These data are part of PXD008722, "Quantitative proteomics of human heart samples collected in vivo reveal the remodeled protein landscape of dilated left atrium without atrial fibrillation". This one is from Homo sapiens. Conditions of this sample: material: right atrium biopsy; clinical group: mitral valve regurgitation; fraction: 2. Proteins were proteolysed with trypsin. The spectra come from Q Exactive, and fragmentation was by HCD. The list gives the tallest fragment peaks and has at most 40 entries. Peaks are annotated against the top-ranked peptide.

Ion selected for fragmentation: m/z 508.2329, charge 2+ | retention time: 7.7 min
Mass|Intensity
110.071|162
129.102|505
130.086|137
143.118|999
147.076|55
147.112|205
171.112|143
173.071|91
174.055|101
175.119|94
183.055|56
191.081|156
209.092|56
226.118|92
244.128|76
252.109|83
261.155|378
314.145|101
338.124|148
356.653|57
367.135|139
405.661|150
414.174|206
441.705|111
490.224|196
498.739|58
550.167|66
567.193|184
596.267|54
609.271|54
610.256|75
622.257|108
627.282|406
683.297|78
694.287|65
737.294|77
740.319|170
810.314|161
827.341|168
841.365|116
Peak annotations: 147.112 = y1 +K | 261.155 = y2 +N | 490.224 = y4 +ND | 627.282 = y5 +H | 314.145 = y5^2+ | 171.112 = b2 +GI | 129.102 = y1-18 | 130.086 = y1-17 | 244.128 = y2-17 | 609.271 = y5-18 | 610.256 = y5-17 | 827.341 = y6-18 | 414.174 = y6-18^2+ | 737.294 = b6-18 | 143.118 = a2 | 252.109 = HN internal | 367.135 = HND internal | 110.071 = immonium H
Peptide: GIW[Dioxidation]HNDNK
Reliability: 90%
Monoisotopic mass: 1014.4519 Da | Error: -0.6 ppm | Explained intensity: 65% | Backbone bonds with an ion: 5 of 7 | Order not fixed by the main ion series: G1-I2, N5-D6